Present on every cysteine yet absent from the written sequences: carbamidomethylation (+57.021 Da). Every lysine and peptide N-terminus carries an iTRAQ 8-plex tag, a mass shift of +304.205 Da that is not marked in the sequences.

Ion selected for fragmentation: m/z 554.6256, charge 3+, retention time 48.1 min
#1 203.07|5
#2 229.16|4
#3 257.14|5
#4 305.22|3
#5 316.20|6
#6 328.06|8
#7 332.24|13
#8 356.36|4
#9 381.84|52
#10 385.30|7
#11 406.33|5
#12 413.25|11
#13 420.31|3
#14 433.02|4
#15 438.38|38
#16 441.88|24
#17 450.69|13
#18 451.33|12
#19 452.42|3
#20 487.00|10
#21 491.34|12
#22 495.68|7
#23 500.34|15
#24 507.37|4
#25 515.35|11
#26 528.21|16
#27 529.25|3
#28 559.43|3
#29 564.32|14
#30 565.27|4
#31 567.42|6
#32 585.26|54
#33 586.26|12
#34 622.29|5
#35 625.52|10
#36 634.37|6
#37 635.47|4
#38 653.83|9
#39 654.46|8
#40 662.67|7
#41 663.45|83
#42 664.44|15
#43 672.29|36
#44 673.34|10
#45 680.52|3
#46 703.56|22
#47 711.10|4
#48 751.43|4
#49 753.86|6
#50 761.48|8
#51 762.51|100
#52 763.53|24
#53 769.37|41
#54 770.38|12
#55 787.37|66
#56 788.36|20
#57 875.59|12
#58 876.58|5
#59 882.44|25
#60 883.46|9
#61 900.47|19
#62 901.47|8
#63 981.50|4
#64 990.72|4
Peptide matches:
1. TTGVVLDSGDGVTH: 99%
Modified residues: only the fixed ones; Formula: C63[13C]7H116N19[15N]O26; Calculated mass: 1660.8575 Da; Explained intensity: 81%; Bonds covered: 13 of 13; Measured neutral mass: 1660.855 Da; Cleavage: one end was not made by the enzyme
Fragment annotation:
#1 203.07|5 (unknown)
#2 229.16|4 (unknown)
#3 257.14|5 (y2)
#4 305.22|3 (unknown)
#5 316.20|6 (unknown)
#6 328.06|8 (unknown)
#7 332.24|13 (b4^2)
#8 356.36|4 (y3)
#9 381.84|52 (b5^2)
#10 385.30|7 (unknown)
#11 406.33|5 (b1)
#12 413.25|11 (y4)
#13 420.31|3 (unknown)
#14 433.02|4 (unknown)
#15 438.38|38 (b6^2)
#16 441.88|24 (y9-H2O^2)
#17 450.69|13 (y9^2)
#18 451.33|12 (unknown)
#19 452.42|3 (unknown)
#20 487.00|10 (b7-H2O^2)
#21 491.34|12 (y10-H2O^2)
#22 495.68|7 (unknown)
#23 500.34|15 (y10^2)
#24 507.37|4 (b2)
#25 515.35|11 (unknown)
#26 528.21|16 (y5)
#27 529.25|3 (y5+i)
#28 559.43|3 (unknown)
#29 564.32|14 (b3)
#30 565.27|4 (b3+i)
#31 567.42|6 (unknown)
#32 585.26|54 (y6)
#33 586.26|12 (y6+i)
#34 622.29|5 (unknown)
#35 625.52|10 (b10^2)
#36 634.37|6 (unknown)
#37 635.47|4 (unknown)
#38 653.83|9 (b11^2)
#39 654.46|8 (unknown)
#40 662.67|7 (unknown)
#41 663.45|83 (b4)
#42 664.44|15 (b4+i)
#43 672.29|36 (y7)
#44 673.34|10 (y7+i)
#45 680.52|3 (unknown)
#46 703.56|22 (b12^2)
#47 711.10|4 (unknown)
#48 751.43|4 (unknown)
#49 753.86|6 (b13^2)
#50 761.48|8 (unknown)
#51 762.51|100 (b5)
#52 763.53|24 (b5+i)
#53 769.37|41 (unknown)
#54 770.38|12 (unknown)
#55 787.37|66 (y8)
#56 788.36|20 (y8+i)
#57 875.59|12 (b6)
#58 876.58|5 (b6+i)
#59 882.44|25 (y9-H2O)
#60 883.46|9 (y9-H2O+i)
#61 900.47|19 (y9)
#62 901.47|8 (y9+i)
#63 981.50|4 (y10-H2O)
#64 990.72|4 (b7)

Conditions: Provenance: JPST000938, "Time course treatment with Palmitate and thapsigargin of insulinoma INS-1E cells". The origin of the sample is Rattus rattus. Recorded for this sample: material: INS-1E insulinoma cells; strain: INS-1E. Protease: trypsin. Instrument and fragmentation method: LTQ Orbitrap Velos, CID. MS2 resolution: low (0.5 m/z tolerance).